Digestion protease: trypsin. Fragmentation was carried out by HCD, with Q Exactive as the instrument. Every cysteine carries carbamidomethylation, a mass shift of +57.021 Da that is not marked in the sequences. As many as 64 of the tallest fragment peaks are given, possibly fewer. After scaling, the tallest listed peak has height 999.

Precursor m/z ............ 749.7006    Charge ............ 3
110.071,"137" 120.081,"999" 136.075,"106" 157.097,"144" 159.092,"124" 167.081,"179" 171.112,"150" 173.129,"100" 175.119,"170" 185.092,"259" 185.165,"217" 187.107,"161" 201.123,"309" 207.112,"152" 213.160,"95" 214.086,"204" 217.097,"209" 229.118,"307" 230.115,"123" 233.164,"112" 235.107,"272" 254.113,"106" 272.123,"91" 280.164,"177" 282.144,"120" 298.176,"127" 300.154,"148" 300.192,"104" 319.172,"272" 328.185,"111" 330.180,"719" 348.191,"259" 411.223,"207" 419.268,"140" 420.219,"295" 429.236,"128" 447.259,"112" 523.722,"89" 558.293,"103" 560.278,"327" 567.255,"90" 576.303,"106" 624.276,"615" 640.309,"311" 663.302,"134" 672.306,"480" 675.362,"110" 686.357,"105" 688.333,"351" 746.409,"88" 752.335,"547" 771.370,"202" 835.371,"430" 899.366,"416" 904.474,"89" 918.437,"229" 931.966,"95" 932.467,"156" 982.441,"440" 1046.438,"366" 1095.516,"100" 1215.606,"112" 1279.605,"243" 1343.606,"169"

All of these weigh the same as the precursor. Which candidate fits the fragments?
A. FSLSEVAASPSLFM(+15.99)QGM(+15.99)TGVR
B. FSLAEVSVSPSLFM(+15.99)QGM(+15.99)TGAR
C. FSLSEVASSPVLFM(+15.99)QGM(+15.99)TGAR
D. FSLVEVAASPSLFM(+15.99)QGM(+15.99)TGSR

The answer is D.

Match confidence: 99%
Ion assignments: imm. F = 120.081; b3-H2O = 330.180; y6 = 624.276; y7 = 752.335; y12++ = 672.306; y9-CH4SO = 982.441; y8-CH4SO = 835.371; y8 = 899.366; y9 = 1046.438; y7-CH4SO = 688.333; y6-CH4SO = 560.278; y12-CH4SO++ = 640.309; SL internal = 201.123; VE internal = 229.118; y4 = 420.219; y3 = 319.172; b2 = 235.107; SP internal = 185.092; b3 = 348.191; y12-CH4SO = 1279.605; LV-CO internal = 185.165; b2-H2O = 217.097; SP-H2O internal = 167.081; PSL-H2O internal = 280.164; y1 = 175.119; y12 = 1343.606; a2 = 207.112; VA internal = 171.112; EVA internal = 300.154; SP-CO internal = 157.097; a4 = 419.268; y12-H2O++ = 663.302; SLVE internal = 429.236; PSL internal = 298.176; AAS internal = 230.115; EVA-H2O internal = 282.144; b4 = 447.259; VEV internal = 328.185; SPS-H2O internal = 254.113; b5 = 576.303; SLV internal = 300.192; b5-H2O = 558.293; SL-CO internal = 173.129; y10-CH4SO = 1095.516; LV internal = 213.160; SPS internal = 272.123; y5 = 567.255; b9 = 904.474; y9++ = 523.722; b7 = 746.409